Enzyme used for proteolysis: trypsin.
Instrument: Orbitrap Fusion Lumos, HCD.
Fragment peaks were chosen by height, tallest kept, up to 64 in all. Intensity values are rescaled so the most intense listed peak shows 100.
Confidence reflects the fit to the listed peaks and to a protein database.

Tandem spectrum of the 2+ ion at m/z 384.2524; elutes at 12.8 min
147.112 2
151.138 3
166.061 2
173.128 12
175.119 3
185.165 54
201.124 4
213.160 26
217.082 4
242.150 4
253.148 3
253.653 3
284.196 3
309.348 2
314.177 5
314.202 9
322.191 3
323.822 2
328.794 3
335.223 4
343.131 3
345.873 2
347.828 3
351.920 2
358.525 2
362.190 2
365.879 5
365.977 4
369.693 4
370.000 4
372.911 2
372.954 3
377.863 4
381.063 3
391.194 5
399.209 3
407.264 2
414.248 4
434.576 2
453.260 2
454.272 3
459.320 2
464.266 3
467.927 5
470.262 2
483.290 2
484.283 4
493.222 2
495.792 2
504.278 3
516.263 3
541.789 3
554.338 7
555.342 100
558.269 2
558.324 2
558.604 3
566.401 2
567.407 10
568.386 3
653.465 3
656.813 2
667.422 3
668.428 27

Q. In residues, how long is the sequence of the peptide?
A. The peptide has 7 residues.

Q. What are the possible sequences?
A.
1) VLAAVYK[Label:2H(4)] - strong

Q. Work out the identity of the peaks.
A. 151.138 is y1, 185.165 is a2, 213.160 is b2, 242.150 is internal-AAV, 284.196 is b3, 314.202 is y2, 555.342 is y5, 668.428 is y6